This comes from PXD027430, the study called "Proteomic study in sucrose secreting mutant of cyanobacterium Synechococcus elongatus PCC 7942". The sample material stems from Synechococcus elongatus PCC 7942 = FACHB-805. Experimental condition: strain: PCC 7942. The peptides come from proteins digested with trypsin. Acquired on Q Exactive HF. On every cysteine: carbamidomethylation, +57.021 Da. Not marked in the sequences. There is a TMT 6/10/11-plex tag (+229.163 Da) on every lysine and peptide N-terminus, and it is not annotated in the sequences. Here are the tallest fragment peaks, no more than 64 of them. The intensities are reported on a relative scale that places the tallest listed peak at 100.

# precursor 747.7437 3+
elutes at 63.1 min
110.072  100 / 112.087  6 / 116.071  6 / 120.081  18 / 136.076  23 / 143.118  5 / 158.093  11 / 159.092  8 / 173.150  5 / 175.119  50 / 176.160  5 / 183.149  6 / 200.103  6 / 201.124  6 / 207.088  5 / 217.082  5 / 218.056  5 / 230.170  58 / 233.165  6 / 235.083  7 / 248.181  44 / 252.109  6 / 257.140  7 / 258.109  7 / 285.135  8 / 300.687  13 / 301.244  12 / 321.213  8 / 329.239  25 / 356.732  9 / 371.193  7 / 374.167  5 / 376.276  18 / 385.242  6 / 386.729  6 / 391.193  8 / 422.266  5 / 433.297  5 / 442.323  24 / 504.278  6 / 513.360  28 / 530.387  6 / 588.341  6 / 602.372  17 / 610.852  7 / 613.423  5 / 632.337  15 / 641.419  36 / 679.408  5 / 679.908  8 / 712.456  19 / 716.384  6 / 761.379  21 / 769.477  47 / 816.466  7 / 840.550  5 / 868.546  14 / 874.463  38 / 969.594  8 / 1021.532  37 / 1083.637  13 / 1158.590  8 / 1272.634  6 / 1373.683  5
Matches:
#1 VLAQAGVTNHFIEQISER [high]
Molecular formula: C96[13C]4H162N27[15N]O30
Residues the ladder does not order: S16-E17
Explained peaks: 110.072 = imm H, 112.087 = imm R-NH3, 120.081 = imm F, 158.093 = y1-NH3, 175.119 = y1, 200.103 = internal-AQ, 201.124 = internal-VT, 217.082 = internal-SE, 230.170 = whole tag, 252.109 = internal-NH, 257.140 = internal-HF-CO, 258.109 = internal-EQ, 285.135 = internal-HF, 301.244 = a1, 329.239 = b1, 371.193 = internal-IEQ, 374.167 = y3-NH3, 391.193 = y3, 442.323 = b2, 504.278 = y4, 513.360 = b3, 610.852 = b10++, 613.423 = a4, 632.337 = y5, 641.419 = b4, 712.456 = b5, 761.379 = y6, 769.477 = b6, 840.550 = a7, 868.546 = b7, 874.463 = y7, 969.594 = b8, 1021.532 = y8, 1083.637 = b9, 1158.590 = y9, 1272.634 = y10, 1373.683 = y11